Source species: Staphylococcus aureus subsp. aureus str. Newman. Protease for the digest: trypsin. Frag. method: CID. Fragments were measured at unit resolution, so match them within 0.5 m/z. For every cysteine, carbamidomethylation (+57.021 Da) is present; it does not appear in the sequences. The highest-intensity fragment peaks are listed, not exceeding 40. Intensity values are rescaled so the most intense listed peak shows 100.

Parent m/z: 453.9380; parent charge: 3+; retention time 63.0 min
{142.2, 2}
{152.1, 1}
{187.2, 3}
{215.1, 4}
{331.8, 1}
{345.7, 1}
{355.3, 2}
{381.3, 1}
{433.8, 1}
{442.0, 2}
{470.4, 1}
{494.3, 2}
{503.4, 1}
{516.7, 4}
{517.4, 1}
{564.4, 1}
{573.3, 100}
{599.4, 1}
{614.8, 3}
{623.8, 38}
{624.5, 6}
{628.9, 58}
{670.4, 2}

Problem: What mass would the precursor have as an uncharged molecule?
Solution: Mass (neutral) 1358.792 Da, computed as (m/z − 1.00728) × 3.

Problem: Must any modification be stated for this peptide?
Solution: Yes (a heavy SILAC label on R4 and a heavy SILAC label on K12).

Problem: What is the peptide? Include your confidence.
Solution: LTLR(+10)PVAEDLSK(+8) [near certain, 99%]

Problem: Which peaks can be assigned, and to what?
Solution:
a_2 187.2
b_2 215.1
y_9²⁺ 516.7
y_10²⁺ 573.3
y_11²⁺ 623.8
y_6 670.4

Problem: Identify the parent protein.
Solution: Phosphoglycerate kinase (pgk, A6QF82), residues 72 to 83.

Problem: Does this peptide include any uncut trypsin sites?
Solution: Missed cleavages: none.

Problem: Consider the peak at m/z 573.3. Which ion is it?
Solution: You are looking at y_10²⁺ at m/z 573.3, which corresponds to the last 10 residues (LRPVAEDLSK), charge 2+.

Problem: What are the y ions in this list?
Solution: y6, y9, y10 and y11.